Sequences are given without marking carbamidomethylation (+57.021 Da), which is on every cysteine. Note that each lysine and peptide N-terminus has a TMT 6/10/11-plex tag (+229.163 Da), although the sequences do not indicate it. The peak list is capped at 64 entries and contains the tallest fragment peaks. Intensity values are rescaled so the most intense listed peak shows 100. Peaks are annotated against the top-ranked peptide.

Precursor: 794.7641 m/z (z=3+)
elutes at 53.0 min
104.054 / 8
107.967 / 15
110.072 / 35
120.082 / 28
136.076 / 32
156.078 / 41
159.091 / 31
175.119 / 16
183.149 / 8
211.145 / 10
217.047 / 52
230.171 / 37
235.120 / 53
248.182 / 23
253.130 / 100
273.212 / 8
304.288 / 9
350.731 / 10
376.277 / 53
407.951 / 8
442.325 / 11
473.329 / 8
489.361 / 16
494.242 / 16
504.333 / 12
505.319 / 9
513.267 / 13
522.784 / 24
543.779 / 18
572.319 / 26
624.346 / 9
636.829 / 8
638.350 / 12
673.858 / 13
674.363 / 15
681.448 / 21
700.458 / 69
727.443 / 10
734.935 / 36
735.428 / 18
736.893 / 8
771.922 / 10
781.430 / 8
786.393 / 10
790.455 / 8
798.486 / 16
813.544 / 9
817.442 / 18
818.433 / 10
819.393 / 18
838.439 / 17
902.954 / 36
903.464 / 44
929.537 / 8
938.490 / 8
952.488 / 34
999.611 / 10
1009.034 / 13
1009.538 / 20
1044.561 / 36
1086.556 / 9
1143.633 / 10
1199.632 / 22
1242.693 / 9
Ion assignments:
* 156.078 = y1
* 253.130 = y2
* 817.442 = b5
* 513.267 = b7²⁺
* 638.350 = b9²⁺
* 673.858 = b10²⁺
* 838.439 = b13²⁺
* 902.954 = b14²⁺
* 952.488 = b15²⁺
* 1009.034 = b16²⁺
* 235.120 = y2-H2O
* 771.922 = b12-H2O²⁺
* 104.054 = imm. M
* 110.072 = imm. H
* 230.171 = whole tag
* 674.363 = b10²⁺ M+1
* 903.464 = b14²⁺ M+1
* 1009.538 = b16²⁺ M+1
Best candidate: MEIVDHALHALTDEVIIPH (secure)
Modified residues: only the fixed ones
Formula: C104[13C]4H173N26[15N]O31S
Error: +3.7 ppm
Share of listed intensity explained: 39%
Cleavages seen: 10 of 18
Measured neutral mass: 2381.270 Da
Peptide ends: one end was not made by the enzyme
Residues whose order the peaks leave open: M1-D5, H6-A7, L8-H9, L11-D13

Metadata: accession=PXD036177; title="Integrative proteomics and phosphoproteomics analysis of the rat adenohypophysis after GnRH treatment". The sample derives from Rattus norvegicus. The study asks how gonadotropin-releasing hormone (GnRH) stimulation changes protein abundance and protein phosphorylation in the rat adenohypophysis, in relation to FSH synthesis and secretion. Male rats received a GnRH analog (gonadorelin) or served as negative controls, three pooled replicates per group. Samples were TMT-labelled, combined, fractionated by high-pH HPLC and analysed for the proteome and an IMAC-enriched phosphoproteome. Recorded for this sample: material: adenohypophysis; multiplexed conditions: negative control and GnRH (gonadorelin) treated. Proteins were digested with trypsin. Instrument and fragmentation method: Q Exactive HF, HCD.